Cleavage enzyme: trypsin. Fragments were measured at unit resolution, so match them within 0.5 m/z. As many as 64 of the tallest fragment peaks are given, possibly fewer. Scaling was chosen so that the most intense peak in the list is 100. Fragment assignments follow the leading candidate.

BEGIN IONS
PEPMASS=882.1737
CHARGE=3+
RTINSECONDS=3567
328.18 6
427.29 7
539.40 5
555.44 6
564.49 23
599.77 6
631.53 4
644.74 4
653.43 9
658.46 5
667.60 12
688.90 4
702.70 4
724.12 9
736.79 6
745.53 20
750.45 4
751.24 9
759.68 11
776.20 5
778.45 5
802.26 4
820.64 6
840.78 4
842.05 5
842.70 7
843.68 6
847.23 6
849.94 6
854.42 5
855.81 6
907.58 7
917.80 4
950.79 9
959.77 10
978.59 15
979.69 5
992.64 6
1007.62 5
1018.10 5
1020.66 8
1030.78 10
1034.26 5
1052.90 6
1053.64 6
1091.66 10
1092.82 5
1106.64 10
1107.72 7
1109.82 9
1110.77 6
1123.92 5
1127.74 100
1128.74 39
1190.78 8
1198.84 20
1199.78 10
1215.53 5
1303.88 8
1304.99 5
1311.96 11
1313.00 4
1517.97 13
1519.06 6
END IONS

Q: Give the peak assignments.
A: [(328.18, "b3"), (427.29, "b4"), (564.49, "y12^2"), (631.53, "y7"), (667.60, "b12^2"), (724.12, "b13^2"), (745.53, "y8"), (759.68, "b14^2"), (950.79, "b18^2"), (959.77, "y10"), (992.64, "b9"), (1007.62, "b19^2"), (1030.78, "y11"), (1106.64, "b10"), (1109.82, "y22^2 or y12-18"), (1127.74, "y12"), (1128.74, "y12 13C"), (1198.84, "y13"), (1199.78, "y13 13C"), (1311.96, "y14"), (1313.00, "y14 13C"), (1517.97, "b14"), (1519.06, "b14 13C")]

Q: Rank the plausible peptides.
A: TILVIAEHDNKVLAPATLNTVAAAAK - secure